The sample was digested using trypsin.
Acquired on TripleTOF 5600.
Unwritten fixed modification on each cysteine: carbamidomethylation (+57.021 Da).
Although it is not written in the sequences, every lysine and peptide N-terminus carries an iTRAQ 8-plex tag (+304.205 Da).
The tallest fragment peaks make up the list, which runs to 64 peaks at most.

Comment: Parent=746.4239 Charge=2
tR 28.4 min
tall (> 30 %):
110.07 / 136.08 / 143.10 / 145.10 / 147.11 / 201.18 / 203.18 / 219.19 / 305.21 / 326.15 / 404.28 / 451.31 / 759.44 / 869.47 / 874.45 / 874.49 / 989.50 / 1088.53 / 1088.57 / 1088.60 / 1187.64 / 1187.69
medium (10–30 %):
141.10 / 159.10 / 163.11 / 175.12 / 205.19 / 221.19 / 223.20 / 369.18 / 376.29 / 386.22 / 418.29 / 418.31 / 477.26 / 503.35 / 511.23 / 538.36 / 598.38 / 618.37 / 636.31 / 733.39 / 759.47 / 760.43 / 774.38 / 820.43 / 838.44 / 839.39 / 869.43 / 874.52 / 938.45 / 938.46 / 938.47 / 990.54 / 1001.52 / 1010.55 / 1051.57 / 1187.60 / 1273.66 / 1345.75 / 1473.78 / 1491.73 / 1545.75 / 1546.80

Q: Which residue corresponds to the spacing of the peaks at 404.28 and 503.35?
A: With a residue mass of 99.07, valine (V) matches the gap of 99.07.

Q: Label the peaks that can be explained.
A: y1 +R (175.12), y4 +GPG (386.22), y7 +IIF (759.44), y8 +D (874.49), y9 +N[Deamidated] (989.50), y10 +V (1088.57), b1 +V (404.28), b2 +V (503.35), b3 +N[Deamidated] (618.37), b4 +D (733.39), y4-NH3 (369.18), a1 (376.29), intact tag (305.21)

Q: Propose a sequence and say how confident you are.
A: VVN[Deamidated]DIIFGPGR (confident)